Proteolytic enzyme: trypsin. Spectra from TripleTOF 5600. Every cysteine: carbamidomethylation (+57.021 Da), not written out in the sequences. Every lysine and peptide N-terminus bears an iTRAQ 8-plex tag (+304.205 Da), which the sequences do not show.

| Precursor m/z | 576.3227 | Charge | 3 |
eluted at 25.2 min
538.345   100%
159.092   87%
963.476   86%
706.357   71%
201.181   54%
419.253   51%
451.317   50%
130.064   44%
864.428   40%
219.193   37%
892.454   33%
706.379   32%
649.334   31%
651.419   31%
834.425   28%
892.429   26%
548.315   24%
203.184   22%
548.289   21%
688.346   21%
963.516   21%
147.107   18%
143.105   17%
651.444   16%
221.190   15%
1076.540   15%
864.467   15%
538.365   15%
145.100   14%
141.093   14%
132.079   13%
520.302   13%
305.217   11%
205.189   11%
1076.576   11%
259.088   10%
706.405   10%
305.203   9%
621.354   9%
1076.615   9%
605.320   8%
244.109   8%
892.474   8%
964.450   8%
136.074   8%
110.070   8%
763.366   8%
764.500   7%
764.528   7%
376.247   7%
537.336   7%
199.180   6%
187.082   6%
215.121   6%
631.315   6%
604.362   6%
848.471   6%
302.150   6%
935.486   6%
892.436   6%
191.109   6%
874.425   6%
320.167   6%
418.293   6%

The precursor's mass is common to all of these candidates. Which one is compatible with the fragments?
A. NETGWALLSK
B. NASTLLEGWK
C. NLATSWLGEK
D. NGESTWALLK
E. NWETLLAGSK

Answer A: NETGWALLSK.

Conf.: almost certain, 99%
Explained peaks: [(159.092, "imm. W"), (419.253, "b1"), (451.317, "y1"), (520.302, "a2"), (538.345, "y2"), (548.289, "b2"), (621.354, "a3"), (649.334, "b3"), (651.444, "y3"), (688.346, "b4-H2O"), (706.357, "b4"), (764.528, "y4"), (874.425, "b5-H2O"), (892.454, "b5"), (935.486, "a6"), (963.476, "b6"), (1076.576, "b7")]